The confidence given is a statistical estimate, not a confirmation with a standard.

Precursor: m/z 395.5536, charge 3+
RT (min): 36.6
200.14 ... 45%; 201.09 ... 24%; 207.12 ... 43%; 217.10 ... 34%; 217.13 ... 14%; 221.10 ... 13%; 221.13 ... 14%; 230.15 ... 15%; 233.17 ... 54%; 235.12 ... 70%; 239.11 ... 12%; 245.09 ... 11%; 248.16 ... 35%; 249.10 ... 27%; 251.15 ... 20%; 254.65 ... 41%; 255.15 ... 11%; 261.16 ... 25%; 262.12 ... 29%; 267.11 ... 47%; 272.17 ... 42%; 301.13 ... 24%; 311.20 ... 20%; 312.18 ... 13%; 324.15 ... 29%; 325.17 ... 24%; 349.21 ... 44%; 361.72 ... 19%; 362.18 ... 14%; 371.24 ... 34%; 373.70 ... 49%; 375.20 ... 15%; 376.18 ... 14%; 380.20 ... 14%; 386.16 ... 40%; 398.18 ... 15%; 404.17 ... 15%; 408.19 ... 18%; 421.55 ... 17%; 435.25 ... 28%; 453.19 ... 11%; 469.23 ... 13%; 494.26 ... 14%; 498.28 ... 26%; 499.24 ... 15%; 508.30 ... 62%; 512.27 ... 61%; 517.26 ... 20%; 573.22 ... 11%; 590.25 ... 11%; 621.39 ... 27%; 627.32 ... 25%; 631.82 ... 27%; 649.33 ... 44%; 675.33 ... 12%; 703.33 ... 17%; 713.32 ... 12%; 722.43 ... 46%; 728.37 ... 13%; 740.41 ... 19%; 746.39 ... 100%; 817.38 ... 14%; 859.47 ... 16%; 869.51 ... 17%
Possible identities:
* PFTVLESVHR (tentative)
Neutral mass: 1183.639 Da
Assigned peaks:
217.13	a_2
312.18	y_2
498.28	y_4
627.32	y_5
740.41	y_6

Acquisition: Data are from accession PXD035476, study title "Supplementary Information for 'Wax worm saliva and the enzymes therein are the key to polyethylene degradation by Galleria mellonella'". The sample material stems from Galleria mellonella. Sample details: material: saliva; time: larva; medium: beeswax. Proteolysis: trypsin. These spectra were measured on Q Exactive HF.